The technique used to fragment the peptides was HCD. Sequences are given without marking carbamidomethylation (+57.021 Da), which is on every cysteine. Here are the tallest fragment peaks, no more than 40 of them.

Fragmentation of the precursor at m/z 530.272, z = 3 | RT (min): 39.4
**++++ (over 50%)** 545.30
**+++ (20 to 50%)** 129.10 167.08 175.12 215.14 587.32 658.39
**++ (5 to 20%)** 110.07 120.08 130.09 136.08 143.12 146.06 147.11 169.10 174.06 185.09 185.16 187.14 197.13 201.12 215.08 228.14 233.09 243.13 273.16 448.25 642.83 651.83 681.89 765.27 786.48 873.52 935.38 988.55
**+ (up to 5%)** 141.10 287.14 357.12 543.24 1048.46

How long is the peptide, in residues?
Its length is 14 residues.

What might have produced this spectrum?
(ac)-MLEGQDSKLPSSVR [99%]

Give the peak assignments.
a1 (146.06), internal PS-H2O (167.08), b1 (174.06), y1 (175.12), internal PS (185.09), internal LE-CO (215.14), internal LE (243.13), y5++ (273.16), b2 (287.14), y4 (448.25), y5 (545.30), y11++ (587.32), y12-H2O++ (642.83), y12++ (651.83), y6 (658.39), y7 (786.48), y8 (873.52), y9 (988.55)

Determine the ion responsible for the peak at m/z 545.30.
The identity of the m/z 545.30 peak is y5: the last 5 residues (PSSVR), charge 1+.

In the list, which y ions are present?
y1, y4, y5, y6, y7, y8, y9, y11 and y12.